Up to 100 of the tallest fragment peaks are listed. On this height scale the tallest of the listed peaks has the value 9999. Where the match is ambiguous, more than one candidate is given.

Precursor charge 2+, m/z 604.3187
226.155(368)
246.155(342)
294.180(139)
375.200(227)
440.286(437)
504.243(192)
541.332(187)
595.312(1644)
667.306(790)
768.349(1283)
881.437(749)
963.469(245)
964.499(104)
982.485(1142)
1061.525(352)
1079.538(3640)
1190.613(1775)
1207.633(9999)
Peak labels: b_2 (226.155), y_2 (246.155), y_3 (375.200), b_4 (440.286), y_4 (504.243), b_5 (541.332), p-H2O(2+) (595.312), y_5 (667.306), y_6 (768.349), y_7 (881.437), y_8 (982.485), y_9-H2O (1061.525), y_9 (1079.538), p (1207.633)
Call: KPTLTYEEAR - secure, 99%
Molecular formula: C53H86N14O18
Calculated monoisotopic mass: 1206.6245 Da
Precursor mass error: -1.3 ppm
Cleavages seen: 8 of 9
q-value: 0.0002
Precursor neutral mass: 1206.623 Da
Order not fixed by the main ion series: A9-R10

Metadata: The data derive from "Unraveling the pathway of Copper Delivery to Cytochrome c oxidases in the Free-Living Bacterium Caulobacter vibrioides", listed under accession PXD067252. Biological source: Caulobacter vibrioides NA1000. The enzyme used for digestion was trypsin. Mass spectrometer: timsTOF Pro.